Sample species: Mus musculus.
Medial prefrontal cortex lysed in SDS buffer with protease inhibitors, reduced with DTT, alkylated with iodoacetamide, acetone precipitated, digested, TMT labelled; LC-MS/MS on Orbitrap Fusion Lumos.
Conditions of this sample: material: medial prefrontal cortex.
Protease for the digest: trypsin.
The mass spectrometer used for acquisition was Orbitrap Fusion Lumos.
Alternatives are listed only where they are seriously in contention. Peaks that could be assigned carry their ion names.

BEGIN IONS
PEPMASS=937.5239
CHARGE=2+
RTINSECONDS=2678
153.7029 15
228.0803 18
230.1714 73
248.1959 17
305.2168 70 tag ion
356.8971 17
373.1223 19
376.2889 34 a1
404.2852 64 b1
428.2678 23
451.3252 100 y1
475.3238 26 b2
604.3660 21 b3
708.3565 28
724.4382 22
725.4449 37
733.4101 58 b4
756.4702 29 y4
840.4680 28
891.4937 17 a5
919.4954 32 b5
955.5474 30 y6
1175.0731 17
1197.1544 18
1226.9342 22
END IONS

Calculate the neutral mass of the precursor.
1873.033 Da. Working: subtract the proton mass 1.00728 from the m/z, then multiply by 2.

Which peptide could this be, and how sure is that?
[TMTpro]-VAEEWAQGTFK[TMTpro]
Est. probability: 99%